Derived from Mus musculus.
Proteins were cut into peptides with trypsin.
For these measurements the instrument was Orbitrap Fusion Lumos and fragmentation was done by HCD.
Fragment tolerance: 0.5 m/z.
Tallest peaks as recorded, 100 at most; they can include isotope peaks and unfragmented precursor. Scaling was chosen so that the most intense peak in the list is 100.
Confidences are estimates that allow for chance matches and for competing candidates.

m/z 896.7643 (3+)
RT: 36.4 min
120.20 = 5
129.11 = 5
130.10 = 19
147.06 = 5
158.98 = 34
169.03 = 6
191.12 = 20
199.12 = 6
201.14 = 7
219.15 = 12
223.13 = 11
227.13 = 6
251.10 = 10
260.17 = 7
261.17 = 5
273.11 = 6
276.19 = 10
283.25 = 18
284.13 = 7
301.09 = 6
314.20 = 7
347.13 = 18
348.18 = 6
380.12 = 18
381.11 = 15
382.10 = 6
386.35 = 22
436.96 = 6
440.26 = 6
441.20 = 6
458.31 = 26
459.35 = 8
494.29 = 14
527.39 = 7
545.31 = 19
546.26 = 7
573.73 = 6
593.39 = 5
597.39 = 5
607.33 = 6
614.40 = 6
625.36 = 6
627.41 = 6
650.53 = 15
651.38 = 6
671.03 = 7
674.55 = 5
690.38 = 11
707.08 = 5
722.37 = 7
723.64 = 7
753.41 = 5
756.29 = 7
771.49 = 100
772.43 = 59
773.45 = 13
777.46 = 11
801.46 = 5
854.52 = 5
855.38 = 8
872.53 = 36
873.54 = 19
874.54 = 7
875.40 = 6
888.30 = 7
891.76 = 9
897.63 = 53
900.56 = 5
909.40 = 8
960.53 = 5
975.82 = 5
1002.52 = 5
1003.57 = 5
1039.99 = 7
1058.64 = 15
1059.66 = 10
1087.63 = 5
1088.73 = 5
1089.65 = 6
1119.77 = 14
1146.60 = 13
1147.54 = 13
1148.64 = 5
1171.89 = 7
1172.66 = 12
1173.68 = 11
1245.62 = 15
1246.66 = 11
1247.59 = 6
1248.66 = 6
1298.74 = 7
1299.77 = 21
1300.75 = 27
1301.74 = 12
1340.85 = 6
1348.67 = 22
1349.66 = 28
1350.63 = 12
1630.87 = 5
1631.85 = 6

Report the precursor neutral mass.
Applying (m/z − 1.00728) × 3 yields 2687.271 Da.

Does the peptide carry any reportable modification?
No modification to report.

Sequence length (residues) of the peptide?
Residue count: 24.

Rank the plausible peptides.
AFQFVETHGEVCPANWTPESPTIK (99%)

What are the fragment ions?
y1 at 147.06 | y2 at 260.17 | y4 at 458.31 | y5 at 545.31 | y6 at 674.55 | y7 at 771.49 | y7++ at 386.35 | y8 at 872.53 | y8++ at 436.96 | y9 at 1058.64 | y10 at 1172.66 | y12 at 1340.85 | y12++ at 671.03 | b2 at 219.15 | b3 at 347.13 | b4 at 494.29 | b5 at 593.39 | b8 at 960.53 | b10 at 1146.60 | b11 at 1245.62 | b12 at 1348.67 | b15 at 1630.87 | y1-H2O at 129.11 | y1-NH3 at 130.10 | y4-H2O at 440.26 | y5-H2O at 527.39 | y7-H2O at 753.41 | y8-H2O at 854.52 | b2-H2O at 201.14 | a2 at 191.12 | imm. F at 120.20 | imm. W at 158.98 | y4 13C at 459.35 | y5 13C at 546.26 | y7 13C at 772.43 | y8 13C at 873.54 | y9 13C at 1059.66 | y10 13C at 1173.68 | b11 13C at 1246.66 | b15 13C at 1631.85

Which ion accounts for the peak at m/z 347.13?
The ion observed at m/z 347.13 is b3. It represents the first 3 residues (AFQ), charge 1+.